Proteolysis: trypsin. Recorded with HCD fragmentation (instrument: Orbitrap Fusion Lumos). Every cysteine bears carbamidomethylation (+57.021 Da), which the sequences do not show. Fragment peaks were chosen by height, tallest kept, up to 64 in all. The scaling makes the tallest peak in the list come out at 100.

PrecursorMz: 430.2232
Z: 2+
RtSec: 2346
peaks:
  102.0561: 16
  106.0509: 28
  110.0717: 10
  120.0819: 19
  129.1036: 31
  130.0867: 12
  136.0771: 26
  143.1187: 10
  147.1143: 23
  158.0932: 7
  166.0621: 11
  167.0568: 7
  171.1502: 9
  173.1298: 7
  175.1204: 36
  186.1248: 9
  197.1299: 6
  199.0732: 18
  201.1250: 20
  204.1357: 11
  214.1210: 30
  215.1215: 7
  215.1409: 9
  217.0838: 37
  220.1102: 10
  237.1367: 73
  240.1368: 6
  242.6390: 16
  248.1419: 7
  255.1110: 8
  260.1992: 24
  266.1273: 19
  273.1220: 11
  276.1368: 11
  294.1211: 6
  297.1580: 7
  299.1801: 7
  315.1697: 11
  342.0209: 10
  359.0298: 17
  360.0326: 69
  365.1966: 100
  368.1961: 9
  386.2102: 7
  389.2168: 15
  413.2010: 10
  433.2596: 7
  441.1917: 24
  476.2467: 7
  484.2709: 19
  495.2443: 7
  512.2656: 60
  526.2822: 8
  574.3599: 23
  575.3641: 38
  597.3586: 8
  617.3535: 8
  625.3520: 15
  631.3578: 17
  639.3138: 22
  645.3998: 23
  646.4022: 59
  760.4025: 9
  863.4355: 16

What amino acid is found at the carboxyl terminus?
S (serine).

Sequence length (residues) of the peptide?
Its length is 7 residues.

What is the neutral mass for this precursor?
Evaluating 2 × (m/z − 1.00728) gives 858.432 Da.

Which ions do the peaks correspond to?
m/z 102.0561: E immonium
m/z 106.0509: y1
m/z 110.0717: H immonium
m/z 120.0819: F immonium
m/z 217.0838: y2-H2O
m/z 237.1367: b2
m/z 365.1966: b3
m/z 484.2709: a4
m/z 495.2443: y4
m/z 512.2656: b4
m/z 526.2822: int. HQFL
m/z 597.3586: a5
m/z 625.3520: b5

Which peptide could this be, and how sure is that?
VHQFLES (fairly high, 90%)

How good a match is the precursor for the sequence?
Referenced to the computed m/z of 430.2191, the error is +9.6 ppm.